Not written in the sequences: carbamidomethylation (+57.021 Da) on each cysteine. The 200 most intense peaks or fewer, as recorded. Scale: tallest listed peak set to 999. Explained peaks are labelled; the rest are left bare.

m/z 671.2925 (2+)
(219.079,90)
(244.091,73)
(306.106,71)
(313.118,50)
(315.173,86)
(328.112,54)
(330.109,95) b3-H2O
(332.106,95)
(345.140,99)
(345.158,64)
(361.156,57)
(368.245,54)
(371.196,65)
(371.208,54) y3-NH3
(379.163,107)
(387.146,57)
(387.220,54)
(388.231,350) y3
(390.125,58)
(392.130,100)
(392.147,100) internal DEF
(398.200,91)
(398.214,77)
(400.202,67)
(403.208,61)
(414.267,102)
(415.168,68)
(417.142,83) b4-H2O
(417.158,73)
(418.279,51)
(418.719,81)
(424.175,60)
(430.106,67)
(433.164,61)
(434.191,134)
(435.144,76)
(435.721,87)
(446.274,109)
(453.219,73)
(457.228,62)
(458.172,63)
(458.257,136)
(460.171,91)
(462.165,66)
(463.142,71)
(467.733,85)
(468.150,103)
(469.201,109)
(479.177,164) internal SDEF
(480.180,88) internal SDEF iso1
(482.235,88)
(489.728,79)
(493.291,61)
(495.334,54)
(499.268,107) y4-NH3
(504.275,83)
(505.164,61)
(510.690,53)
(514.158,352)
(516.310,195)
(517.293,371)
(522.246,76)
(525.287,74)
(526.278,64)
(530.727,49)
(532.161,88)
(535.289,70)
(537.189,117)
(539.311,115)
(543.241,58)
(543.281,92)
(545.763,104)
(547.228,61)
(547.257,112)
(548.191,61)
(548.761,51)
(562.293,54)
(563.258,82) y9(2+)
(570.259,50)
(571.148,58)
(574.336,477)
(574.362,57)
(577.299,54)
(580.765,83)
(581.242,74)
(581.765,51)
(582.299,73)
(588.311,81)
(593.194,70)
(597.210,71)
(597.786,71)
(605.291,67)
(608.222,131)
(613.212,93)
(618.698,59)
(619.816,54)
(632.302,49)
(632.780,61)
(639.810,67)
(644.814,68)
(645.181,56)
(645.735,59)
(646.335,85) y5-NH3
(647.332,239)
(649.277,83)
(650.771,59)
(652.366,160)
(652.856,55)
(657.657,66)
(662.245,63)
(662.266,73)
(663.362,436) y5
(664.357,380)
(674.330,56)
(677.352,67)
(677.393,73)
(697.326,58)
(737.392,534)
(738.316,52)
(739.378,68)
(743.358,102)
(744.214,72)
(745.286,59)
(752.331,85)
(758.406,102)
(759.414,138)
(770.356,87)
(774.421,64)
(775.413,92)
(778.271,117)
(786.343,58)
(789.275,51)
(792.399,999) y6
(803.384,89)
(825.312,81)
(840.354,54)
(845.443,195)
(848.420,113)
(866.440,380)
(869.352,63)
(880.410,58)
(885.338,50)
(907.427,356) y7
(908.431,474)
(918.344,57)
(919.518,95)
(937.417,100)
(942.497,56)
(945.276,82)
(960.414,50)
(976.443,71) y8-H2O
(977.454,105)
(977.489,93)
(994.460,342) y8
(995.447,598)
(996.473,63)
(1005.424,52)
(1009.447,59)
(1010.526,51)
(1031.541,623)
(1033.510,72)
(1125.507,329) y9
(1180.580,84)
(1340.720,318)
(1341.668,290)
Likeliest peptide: ESMSDEFQNVR
Posterior probability: 99%
Modifications: none; Explained intensity: 19%; Cleavages seen: 6 of 10; Source protein: GDT1-like protein C17G8.08c (SPAC17G8.08c, Q10320); Location: 140-150; Species: Schizosaccharomyces pombe; Observed mass: 1340.570 Da; Stretches of unproven order: E1-S2, F7-Q8, N9-R11

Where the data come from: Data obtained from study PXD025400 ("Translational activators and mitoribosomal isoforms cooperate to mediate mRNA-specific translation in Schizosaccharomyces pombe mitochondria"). Organism: Schizosaccharomyces pombe 927. Sample conditions: material: mitochondria; extract: anti-cMyc immunoprecipitate. The protease here was trypsin. Which instrument? timsTOF Pro.